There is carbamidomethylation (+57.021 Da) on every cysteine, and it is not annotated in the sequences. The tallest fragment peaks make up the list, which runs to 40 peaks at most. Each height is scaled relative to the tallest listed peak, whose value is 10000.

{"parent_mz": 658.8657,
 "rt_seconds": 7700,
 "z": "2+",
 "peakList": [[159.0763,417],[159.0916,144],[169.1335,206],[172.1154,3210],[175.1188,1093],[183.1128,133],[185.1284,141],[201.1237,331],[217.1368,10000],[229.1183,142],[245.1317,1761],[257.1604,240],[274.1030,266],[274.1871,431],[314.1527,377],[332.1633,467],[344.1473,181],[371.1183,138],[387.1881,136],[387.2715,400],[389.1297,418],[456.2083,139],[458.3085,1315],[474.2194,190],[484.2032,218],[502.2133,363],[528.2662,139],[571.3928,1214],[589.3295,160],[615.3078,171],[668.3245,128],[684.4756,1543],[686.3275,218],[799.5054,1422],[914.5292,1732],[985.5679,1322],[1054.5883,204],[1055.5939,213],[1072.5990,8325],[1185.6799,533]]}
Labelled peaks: internal-SA at 159.0763, y1 at 175.1188, internal-IS-18 at 183.1128, internal-IA at 185.1284, internal-IS at 201.1237, a2 at 217.1368, internal-DL at 229.1183, b2 at 245.1317, y2-17 at 257.1604, internal-SAD at 274.1030, y2 at 274.1871, b3-18 at 314.1527, b3 at 332.1633, internal-DDL at 344.1473, internal-ISAD at 387.1881, y3 at 387.2715, internal-SADD at 389.1297, y4 at 458.3085, y5 at 571.3928, y6 at 684.4756, y7 at 799.5054, y8 at 914.5292, y9 at 985.5679, y10-18 at 1054.5883, y10-18 13C at 1055.5939, y10 at 1072.5990, y11 at 1185.6799
Putative IDs:
1) MISADDLIALVR, secure, 99%
Modified residues: none; Calculated mass: 1315.7170 Da; Mass error: -0.1 ppm; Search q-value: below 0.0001

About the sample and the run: The study's record names Alteromonas macleodii and Ruegeria pomeroyi DSS-3. Protein extracts, tryptic digest; trap and C18 Reprosil-Gold nanoLC column, 190 min formic acid/acetonitrile gradient; Orbitrap Fusion, orbitrap MS1 at 240000 resolution, data-dependent ion-trap MS/MS, label-free. Recorded for this sample: strain: DSS-3; material: cells; medium: acetate. Digestion enzyme: trypsin. The measurements were made on Orbitrap Fusion.